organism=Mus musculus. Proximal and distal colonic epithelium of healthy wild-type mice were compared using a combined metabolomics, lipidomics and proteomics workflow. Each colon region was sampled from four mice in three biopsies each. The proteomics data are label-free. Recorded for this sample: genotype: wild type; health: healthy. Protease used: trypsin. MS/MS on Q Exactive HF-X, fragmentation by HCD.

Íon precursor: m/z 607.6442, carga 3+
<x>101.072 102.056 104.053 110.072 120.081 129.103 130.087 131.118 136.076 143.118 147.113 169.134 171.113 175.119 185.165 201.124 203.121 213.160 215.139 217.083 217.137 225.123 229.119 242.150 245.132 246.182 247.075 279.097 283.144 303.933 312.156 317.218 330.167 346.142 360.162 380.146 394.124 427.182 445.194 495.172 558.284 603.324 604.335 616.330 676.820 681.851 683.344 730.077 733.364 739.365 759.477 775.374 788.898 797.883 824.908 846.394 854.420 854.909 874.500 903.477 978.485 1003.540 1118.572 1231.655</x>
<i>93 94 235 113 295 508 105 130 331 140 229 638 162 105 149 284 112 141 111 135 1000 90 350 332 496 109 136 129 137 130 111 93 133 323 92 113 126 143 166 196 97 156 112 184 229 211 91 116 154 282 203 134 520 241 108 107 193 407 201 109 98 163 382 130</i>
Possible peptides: {"IMVDMLDEDGSGKLGLK": 0.99}
PTMs: none
Molecular formula: C77H133N19O27S2
Calculated mass: 1819.9060 Da
Matched intensity: 43%
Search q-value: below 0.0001
Protein: Calpain-2 catalytic subunit (Capn2, O08529)
Neutral mass: 1819.911 Da
Residues whose order the peaks leave open: G10-L14, G15-L16
Explained peaks: 147.113 y1 +K | 317.218 y3 +GL | 759.477 y8 | 874.500 y9 +D | 1003.540 y10 +E | 1118.572 y11 +D | 1231.655 y12 +L | 616.330 y12(2+) | 681.851 y13(2+) +M | 739.365 y14(2+) +D | 788.898 y15(2+) +V | 854.420 y16(2+) +M | 245.132 b2 +IM | 129.103 y1-H2O | 130.087 y1-NH3 | 217.137 a2 | 346.142 int(MVD) | 360.162 int(DML) | 102.056 imm E | 104.053 imm M